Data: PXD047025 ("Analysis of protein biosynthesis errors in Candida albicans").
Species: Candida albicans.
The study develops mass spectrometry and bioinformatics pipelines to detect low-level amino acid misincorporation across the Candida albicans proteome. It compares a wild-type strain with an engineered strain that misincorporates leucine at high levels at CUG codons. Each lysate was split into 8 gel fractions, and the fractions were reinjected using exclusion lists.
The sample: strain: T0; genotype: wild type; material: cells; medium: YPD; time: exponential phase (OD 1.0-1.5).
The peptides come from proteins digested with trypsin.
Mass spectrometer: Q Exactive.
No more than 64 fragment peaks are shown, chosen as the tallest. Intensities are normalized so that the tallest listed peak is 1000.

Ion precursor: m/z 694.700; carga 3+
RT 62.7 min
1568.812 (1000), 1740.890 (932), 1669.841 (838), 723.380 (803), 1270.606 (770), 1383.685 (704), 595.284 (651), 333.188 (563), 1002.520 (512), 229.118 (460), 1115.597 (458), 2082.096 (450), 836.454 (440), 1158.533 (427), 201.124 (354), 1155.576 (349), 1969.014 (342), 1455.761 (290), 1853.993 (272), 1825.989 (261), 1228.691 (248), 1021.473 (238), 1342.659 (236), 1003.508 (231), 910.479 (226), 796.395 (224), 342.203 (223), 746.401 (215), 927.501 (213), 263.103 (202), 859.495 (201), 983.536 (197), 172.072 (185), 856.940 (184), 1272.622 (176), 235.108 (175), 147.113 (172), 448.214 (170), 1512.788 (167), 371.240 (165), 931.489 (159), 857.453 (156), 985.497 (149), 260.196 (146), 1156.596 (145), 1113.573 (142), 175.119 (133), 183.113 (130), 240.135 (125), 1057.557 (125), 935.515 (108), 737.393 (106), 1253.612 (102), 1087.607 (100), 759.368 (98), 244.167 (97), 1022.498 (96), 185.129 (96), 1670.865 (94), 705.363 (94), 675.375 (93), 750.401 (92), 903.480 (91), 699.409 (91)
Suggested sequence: IDLATGKIDD[+57.0215]FIKFDTGR
Certainty: strong
Competing matches: IDLATGKID[+57.0215]DFIKFDTGR (very weak)
Positional isomers that this scan does not fully resolve.
Modified residues: carbamidomethylation on D10 | Elemental formula: C93H148N24O30 | Cleavages seen: 15 of 17 | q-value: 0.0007 | Neutral mass: 2081.078 Da | Order not fixed by the main ion series: G6-K7, T16-G17
Fragment ions, taking the likeliest candidate: y1+ (175.12); int(LA) (185.13); a2+ (201.12); b2+ (229.12); int(FD-CO) (235.11); int(FD) (263.10); y3+ (333.19); b3+ (342.20); y4+ (448.21); y5+ (595.28); b7+ (699.41); y6-H2O+ (705.36); y6+ (723.38); y7+ (836.45); b9-NH3+ (910.48); b9+ (927.50); y8+ (983.54); y9+ (1155.58); y10+ (1270.61); y11+ (1383.69); y13+ (1568.81); y14+ (1669.84); y15+ (1740.89); y16+ (1853.99); y17+ (1969.01); parent+ (2082.10)